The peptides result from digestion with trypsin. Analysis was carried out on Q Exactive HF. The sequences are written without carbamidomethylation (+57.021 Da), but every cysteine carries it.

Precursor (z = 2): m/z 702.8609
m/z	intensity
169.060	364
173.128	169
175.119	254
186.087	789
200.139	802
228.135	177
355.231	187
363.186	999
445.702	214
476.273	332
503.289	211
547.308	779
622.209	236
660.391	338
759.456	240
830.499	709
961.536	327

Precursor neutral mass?
1403.707 Da, the result of (m/z minus 1.00728) times 2.

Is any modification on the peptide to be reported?
No, none.

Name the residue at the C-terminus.
K, lysine.

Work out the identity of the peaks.
363.19	y3
476.27	y4
547.31	y5
660.39	y6
759.46	y7
830.50	y8
961.54	y9
186.09	b2
169.06	b2-NH3
355.23	AVLA internal

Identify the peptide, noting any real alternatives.
* GQNGSMAVLAISEK	almost certain, 99%

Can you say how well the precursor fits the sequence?
m/z (calc) = 702.8612; error = -0.4 ppm.

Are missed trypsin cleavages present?
None.

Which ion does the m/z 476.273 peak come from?
Ion: y4. m/z: 476.273. Corresponds to the last 4 residues (ISEK), charge 1+.

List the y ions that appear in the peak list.
y3, y4, y5, y6, y7, y8 and y9.